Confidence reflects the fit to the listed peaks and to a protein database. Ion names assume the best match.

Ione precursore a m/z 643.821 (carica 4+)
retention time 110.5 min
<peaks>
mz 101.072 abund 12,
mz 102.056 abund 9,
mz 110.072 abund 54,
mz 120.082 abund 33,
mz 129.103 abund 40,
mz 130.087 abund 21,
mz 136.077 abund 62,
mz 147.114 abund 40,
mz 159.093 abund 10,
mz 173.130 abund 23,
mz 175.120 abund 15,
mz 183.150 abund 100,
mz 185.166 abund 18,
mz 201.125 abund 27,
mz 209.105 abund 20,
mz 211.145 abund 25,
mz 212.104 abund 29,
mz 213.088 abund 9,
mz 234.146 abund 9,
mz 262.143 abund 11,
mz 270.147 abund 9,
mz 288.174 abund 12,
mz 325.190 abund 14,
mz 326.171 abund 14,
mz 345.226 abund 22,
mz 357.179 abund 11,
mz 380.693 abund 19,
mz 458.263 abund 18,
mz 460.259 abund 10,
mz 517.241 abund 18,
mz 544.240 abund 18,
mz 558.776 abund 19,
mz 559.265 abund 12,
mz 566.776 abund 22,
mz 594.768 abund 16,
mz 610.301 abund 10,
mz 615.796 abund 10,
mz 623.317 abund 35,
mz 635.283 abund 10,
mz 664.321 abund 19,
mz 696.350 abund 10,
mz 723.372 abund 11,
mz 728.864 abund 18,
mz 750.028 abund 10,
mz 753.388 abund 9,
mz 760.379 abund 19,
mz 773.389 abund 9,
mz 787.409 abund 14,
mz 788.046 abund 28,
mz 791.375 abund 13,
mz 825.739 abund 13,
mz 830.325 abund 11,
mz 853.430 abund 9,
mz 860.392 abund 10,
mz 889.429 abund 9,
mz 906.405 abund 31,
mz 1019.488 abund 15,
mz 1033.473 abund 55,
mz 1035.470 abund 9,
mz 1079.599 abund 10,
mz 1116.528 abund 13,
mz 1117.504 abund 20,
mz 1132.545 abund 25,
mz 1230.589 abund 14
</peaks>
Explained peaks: 102.06 imm. E, 110.07 imm. H, 136.08 imm. Y, 175.12 y1, 183.15 a2, 211.15 b2, 212.10 int PN, 213.09 int DP, 325.19 int PNI, 326.17 b3, 345.23 y3, 380.69 y6++, 460.26 y4, 517.24 y9++, 558.78 b10++, 566.78 y10++, 623.32 y5, 664.32 b12++, 728.86 y13++, 760.38 y6, 788.05 y21+++, 825.74 y22+++, 889.43 y7, 1033.47 y9, 1132.55 y10
Leading candidate: PLDSTSRIMDPNIVGSEHYDVAR
Confidence in the match: secure
Also possible: n/a
Modifications: none
Molecular formula: C109H174N32O38S
Explained intensity: 52%
Cleavages seen: 13 of 22
Protein: ATP synthase F(1) complex subunit beta, mitochondrial (ATP5F1B, P06576)
Residues: 400-422
Protein's organism: Homo sapiens
Measured neutral mass: 2571.255 Da
Residues the ladder does not order: S4-D10, P11-N12, G15-S16, V21-A22

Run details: organism=Homo sapiens. Sample conditions: method: Q Exactive, LC-MS/MS. Fragmentation | HCD.